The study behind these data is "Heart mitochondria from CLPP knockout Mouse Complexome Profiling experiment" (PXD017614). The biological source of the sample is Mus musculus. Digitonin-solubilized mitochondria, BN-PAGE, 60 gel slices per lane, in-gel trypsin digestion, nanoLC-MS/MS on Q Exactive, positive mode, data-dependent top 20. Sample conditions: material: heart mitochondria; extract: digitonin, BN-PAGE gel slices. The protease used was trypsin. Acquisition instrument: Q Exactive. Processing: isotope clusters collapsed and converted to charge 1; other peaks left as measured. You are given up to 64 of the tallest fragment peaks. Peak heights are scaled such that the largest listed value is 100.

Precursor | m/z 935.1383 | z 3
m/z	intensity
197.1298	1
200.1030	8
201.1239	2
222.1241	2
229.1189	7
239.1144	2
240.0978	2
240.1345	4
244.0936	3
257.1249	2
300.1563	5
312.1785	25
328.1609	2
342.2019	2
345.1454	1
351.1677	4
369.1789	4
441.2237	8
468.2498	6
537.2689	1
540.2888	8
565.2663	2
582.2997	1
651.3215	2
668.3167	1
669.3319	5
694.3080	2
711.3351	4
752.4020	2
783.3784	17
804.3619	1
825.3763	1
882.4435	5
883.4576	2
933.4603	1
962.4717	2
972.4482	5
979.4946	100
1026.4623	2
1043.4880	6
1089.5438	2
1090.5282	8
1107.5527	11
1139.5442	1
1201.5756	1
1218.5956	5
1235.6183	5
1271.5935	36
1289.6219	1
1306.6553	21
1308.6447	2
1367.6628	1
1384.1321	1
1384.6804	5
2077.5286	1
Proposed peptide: [Gln->pyro-Glu]-QKEVNENFAIDLIAQQPVNEVEHR
Assignment confidence: 99%
Alternatives: nothing close
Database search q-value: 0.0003; From protein: NADH dehydrogenase [ubiquinone] iron-sulfur protein 6, mitochondrial (Ndufs6, P52503); Organism: Mus musculus; Measured neutral mass: 2802.393 Da
Fragment matches:
m/z 197.1298: internal PV
m/z 200.1030: internal AQ
m/z 201.1239: internal EV-CO
m/z 222.1241: b2-H2O
m/z 229.1189: internal EV
m/z 240.1345: b2
m/z 244.0936: internal NE
m/z 257.1249: internal QQ
m/z 300.1563: internal AID
m/z 312.1785: y2
m/z 328.1609: internal AQQ
m/z 342.2019: internal IDL
m/z 351.1677: b3-H2O
m/z 369.1789: b3
m/z 441.2237: y3
m/z 468.2498: b4
m/z 540.2888: y4
m/z 565.2663: b5-NH3
m/z 582.2997: b5
m/z 651.3215: y5-H2O
m/z 669.3319: y5
m/z 694.3080: b6-NH3
m/z 711.3351: b6
m/z 783.3784: y6
m/z 825.3763: b7
m/z 882.4435: y7
m/z 962.4717: y8-NH3
m/z 972.4482: b8
m/z 979.4946: y8
m/z 1026.4623: b9-NH3
m/z 1043.4880: b9
m/z 1089.5438: y9-H2O
m/z 1090.5282: y9-NH3
m/z 1107.5527: y9
m/z 1139.5442: b10-NH3
m/z 1218.5956: y10-NH3
m/z 1235.6183: y10
m/z 1271.5935: b11
m/z 1289.6219: y11-NH3
m/z 1306.6553: y11
m/z 1367.6628: b12-NH3
m/z 1384.6804: b12